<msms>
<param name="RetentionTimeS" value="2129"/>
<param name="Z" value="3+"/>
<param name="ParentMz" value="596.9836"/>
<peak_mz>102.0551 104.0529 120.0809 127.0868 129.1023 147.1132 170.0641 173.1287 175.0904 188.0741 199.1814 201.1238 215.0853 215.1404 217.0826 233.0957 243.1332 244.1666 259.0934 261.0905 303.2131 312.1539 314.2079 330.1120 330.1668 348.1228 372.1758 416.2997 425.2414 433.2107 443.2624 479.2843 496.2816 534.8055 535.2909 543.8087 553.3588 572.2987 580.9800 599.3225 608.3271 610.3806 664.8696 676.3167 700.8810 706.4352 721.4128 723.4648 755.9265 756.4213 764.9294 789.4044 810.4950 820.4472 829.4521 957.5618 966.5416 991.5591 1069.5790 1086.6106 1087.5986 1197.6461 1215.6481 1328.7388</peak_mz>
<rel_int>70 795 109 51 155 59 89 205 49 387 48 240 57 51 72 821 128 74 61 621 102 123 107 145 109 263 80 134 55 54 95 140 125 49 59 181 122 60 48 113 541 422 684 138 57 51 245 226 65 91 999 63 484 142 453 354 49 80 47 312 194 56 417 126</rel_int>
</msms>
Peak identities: y1 147.1132, y2 303.2131, y3 416.2997, y4 553.3588, y5 610.3806, y6 723.4648, y7 810.4950, y8 957.5618, y8 2+ 479.2843, y9 1086.6106, y9 2+ 543.8087, y10 1215.6481, y10 2+ 608.3271, y11 1328.7388, y11 2+ 664.8696, y12 2+ 721.4128, y13 2+ 764.9294, y14 2+ 829.4521, b2 261.0905, b3 348.1228, y1-H2O 129.1023, y6-NH3 706.4352, y9-NH3 1069.5790, y9-H2O 2+ 534.8055, y9-NH3 2+ 535.2909, y10-H2O 1197.6461, y10-H2O 2+ 599.3225, y13-H2O 2+ 755.9265, y13-NH3 2+ 756.4213, y14-H2O 2+ 820.4472, b3-H2O 330.1120, a2 233.0957, internal-SL-CO 173.1287, internal-SL 201.1238, internal-IE-CO 215.1404, internal-ES 217.0826, internal-IE 243.1332, internal-EE 259.0934, internal-ESL-H2O 312.1539, internal-SLI 314.2079, internal-ESL 330.1668, internal-IEE 372.1758, Imm-E 102.0551, Imm-M 104.0529, Imm-F 120.0809
Proposed peptide: MESLIEEFSLGHIRK
Confidence: 99%
Mods: none
Calculated monoisotopic mass: 1787.9240 Da
Precursor error: +2.8 ppm
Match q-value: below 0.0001
From protein: Fe(3+)-transporting ATPase (Celly_0034, F0RFC7)
Location: 119-133
Species: Cellulophaga lytica
Residues the ladder does not order: none

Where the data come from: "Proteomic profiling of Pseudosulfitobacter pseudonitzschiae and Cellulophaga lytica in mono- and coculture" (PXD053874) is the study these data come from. The study's record names Cellulophaga lytica and Pseudosulfitobacter pseudonitzschiae. Conditions of this sample: material: cells from agar colonies; medium: RMAR agar (1.2% agar). The digest was prepared with trypsin. For these measurements the instrument was Orbitrap Exploris 480 and fragmentation was done by HCD.